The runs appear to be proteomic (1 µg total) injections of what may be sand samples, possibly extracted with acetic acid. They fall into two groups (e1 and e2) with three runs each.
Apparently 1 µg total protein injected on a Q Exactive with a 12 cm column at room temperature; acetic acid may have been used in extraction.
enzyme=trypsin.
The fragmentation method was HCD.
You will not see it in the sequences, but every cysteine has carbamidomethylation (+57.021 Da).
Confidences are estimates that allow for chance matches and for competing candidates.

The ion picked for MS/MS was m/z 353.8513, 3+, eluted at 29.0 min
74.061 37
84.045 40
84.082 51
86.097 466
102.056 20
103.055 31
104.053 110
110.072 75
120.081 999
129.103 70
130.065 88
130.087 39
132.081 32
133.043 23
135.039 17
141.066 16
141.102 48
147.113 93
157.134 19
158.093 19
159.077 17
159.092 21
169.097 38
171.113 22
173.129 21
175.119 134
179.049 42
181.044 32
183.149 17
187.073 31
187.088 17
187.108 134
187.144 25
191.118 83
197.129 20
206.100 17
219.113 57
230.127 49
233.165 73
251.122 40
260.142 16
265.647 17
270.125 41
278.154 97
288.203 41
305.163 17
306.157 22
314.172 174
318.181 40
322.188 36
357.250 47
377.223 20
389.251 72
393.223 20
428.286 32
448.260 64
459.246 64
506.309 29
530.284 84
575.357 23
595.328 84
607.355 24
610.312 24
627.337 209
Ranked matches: {"FADVPAHFR": "99%"}
Mods: none; Elemental formula: C50H70N14O12; Calculated mass: 1058.5298 Da; Backbone bonds with an ion: 6 of 8; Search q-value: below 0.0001; Stretches of unproven order: F1-A2, D3-V4
Matched peaks: imm(H) = 110.072; imm(F) = 120.081; PA-CO internal = 141.102; y1-NH3 = 158.093; AD-CO internal = 159.077; PA internal = 169.097; y1 = 175.119; AD internal = 187.073; a2 = 191.118; VP internal = 197.129; b2 = 219.113; y3²⁺ = 230.127; y4²⁺ = 265.647; y2-NH3 = 305.163; PAH internal = 306.157; y5²⁺ = 314.172; y2 = 322.188; y3 = 459.246; y4 = 530.284; y5-NH3 = 610.312; y5 = 627.337